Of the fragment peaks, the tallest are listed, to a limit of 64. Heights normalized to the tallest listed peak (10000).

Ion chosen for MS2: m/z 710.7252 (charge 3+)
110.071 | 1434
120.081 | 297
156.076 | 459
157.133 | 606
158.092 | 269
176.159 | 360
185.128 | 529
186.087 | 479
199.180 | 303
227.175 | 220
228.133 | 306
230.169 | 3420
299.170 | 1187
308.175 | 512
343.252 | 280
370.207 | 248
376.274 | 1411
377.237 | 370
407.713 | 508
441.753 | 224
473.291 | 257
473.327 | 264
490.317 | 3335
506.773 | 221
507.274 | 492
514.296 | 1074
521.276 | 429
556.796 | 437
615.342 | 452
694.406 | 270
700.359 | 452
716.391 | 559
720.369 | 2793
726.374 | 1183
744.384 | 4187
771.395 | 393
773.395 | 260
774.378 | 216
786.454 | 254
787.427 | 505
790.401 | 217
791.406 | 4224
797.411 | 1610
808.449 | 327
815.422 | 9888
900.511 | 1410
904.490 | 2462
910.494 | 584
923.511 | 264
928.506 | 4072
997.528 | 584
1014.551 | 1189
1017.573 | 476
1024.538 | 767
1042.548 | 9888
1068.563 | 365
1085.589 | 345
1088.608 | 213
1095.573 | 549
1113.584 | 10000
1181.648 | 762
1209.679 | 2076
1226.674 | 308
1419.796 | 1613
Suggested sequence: [+229.1629]-FHTEALNALLADDNK[+229.1629]
Reliability: confident, 99%
Modified residues: a TMT 6/10/11-plex tag on the N-terminus and a TMT 6/10/11-plex tag on K15
Molecular formula: C89[13C]8H154N22[15N]2O29
Precursor mass error: +0.7 ppm
Bonds covered: 13 of 14
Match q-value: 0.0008
Protein match: Eukaryotic peptide chain release factor subunit 1 (NEMVEDRAFT_v1g185421, A7S428)
Location: 132-146
Precursor neutral mass: 2129.154 Da
Labelled peaks:
| m/z | ion |
|---|---|
| 376.274 | y1 |
| 490.317 | y2 |
| 720.369 | y4 |
| 791.406 | y5 |
| 904.490 | y6 |
| 1017.573 | y7 |
| 1088.608 | y8 |
| 377.237 | b1 |
| 514.296 | b2 |
| 615.342 | b3 |
| 308.175 | b3²⁺ |
| 744.384 | b4 |
| 815.422 | b5 |
| 928.506 | b6 |
| 1042.548 | b7 |
| 1113.584 | b8 |
| 1226.674 | b9 |
| 473.291 | y2-NH3 |
| 773.395 | y5-H2O |
| 774.378 | y5-NH3 |
| 299.170 | b3-H2O²⁺ |
| 726.374 | b4-H2O |
| 797.411 | b5-H2O |
| 910.494 | b6-H2O |
| 1024.538 | b7-H2O |
| 1095.573 | b8-H2O |
| 716.391 | a4 |
| 787.427 | a5 |
| 900.511 | a6 |
| 1014.551 | a7 |
| 1085.589 | a8 |
| 157.133 | int AL-CO |
| 158.092 | int NA-CO |
| 185.128 | int AL |
| 186.087 | int NA |
| 199.180 | int LL-CO |
| 227.175 | int LL |
| 228.133 | int LN |
| 370.207 | int ALNA |
| 110.071 | immonium H |
| 120.081 | immonium F |
| 230.169 | tag ion |

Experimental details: Sampled organism(s): Nematostella vectensis. Sample details: material: decellularized mesoglea (extracellular matrix). The enzyme used for digestion was trypsin. The mass spectrometer was Q Exactive.